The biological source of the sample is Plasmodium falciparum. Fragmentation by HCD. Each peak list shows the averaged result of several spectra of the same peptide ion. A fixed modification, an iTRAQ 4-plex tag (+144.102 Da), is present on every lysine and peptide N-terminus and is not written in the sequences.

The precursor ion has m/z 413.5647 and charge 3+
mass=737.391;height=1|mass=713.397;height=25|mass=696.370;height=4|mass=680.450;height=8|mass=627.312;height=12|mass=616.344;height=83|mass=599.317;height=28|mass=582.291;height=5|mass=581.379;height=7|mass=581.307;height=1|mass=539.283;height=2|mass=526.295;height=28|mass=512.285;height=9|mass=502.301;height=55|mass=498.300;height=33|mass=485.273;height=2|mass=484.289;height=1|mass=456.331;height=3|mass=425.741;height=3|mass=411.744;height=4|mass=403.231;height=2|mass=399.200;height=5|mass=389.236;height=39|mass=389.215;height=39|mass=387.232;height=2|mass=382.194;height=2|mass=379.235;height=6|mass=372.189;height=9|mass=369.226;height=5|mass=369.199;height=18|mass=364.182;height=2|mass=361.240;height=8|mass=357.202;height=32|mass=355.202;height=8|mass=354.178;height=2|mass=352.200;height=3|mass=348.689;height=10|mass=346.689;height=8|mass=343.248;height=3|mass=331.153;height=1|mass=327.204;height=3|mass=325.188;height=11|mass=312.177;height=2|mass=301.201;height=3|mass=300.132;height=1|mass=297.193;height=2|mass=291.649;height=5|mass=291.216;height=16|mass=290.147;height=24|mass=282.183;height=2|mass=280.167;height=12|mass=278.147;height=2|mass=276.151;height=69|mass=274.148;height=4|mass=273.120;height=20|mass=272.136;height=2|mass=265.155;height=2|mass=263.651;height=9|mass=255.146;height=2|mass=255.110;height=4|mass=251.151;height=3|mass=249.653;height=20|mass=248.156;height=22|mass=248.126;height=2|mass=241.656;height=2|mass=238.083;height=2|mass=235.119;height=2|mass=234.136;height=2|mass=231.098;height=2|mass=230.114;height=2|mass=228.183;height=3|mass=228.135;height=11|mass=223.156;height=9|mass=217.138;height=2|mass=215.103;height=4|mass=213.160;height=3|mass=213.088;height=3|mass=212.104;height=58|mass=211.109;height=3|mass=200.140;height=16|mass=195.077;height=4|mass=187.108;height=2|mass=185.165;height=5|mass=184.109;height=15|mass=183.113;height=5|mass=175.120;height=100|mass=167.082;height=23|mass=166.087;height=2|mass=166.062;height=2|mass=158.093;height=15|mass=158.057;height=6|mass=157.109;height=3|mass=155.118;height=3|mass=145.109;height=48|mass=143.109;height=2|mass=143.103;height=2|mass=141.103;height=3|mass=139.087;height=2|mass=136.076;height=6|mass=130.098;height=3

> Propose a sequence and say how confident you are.
MIHPNIVDR, probability 0.99

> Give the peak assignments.
145.11 is tag ion, 157.11 is y1-H2O, 158.09 is y1-NH3, 175.12 is y1, 184.11 is internal PN-CO, 185.17 is internal IV-CO, 187.11 is internal VD-CO, 200.14 is internal NI-CO, 212.10 is internal PN, 213.16 is internal IV, 215.10 is internal VD, 223.16 is internal IH-CO, 228.14 is internal NI, 235.12 is internal HP, 248.16 is a1, 251.15 is internal IH, 263.65 is b3++, 272.14 is y2-H2O, 273.12 is y2-NH3, 276.15 is b1, 290.15 is y2, 312.18 is b4++, 325.19 is internal PNI, 327.20 is internal NIV, 348.69 is y6-NH3++, 357.20 is y6++, 361.24 is a2, 369.20 is b5++, 372.19 is y3-NH3, 389.22 is y3, 389.24 is b2, 425.74 is b6++, 484.29 is y4-H2O, 485.27 is y4-NH3, 498.30 is a3, 502.30 is y4, 526.30 is b3, 539.28 is internal PNIVD, 599.32 is y5-NH3, 616.34 is y5, 696.37 is y6-NH3, 713.40 is y6, 737.39 is b5